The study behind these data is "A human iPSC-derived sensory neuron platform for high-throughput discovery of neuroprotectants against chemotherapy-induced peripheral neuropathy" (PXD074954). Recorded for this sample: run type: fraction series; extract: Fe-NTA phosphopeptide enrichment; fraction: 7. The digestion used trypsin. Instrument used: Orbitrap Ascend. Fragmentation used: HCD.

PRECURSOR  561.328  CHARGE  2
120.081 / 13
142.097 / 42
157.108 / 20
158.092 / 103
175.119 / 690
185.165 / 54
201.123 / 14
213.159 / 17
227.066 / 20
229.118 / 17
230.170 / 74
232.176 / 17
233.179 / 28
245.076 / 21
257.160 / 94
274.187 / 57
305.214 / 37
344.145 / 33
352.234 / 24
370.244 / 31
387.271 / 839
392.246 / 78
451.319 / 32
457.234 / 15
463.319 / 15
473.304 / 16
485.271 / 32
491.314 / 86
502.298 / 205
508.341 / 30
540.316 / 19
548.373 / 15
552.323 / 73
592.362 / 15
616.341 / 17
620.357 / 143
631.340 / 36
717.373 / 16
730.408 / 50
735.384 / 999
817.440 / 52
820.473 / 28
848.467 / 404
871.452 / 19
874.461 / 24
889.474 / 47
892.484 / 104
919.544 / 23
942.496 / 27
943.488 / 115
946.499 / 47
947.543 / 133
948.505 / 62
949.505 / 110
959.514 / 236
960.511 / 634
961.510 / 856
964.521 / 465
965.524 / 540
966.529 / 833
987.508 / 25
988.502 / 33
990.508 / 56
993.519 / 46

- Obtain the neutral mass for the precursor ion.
  (m/z − 1.00728) × 2 = 1120.641 Da.

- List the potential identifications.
  [+304.2071]-SVEDLVR, 99%

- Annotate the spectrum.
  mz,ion
735.38,b4
387.27,y3
175.12,y1
848.47,b5
502.30,y4
620.36,b3
947.54,b6
158.09,y1-NH3
257.16,y2-NH3
491.31,b2
392.25,b1
552.32,p-H2O^2
274.19,y2
185.17,internal LV-CO
730.41,y6
305.21,cleaved tag
631.34,y5
344.15,internal VED
485.27,y4-NH3
370.24,y3-NH3
820.47,a5
919.54,a6
245.08,internal ED
157.11,y1-H2O
227.07,internal ED-H2O
213.16,internal LV
229.12,internal VE
717.37,b4-H2O
473.30,b2-H2O
592.36,a3
463.32,a2
201.12,internal VE-CO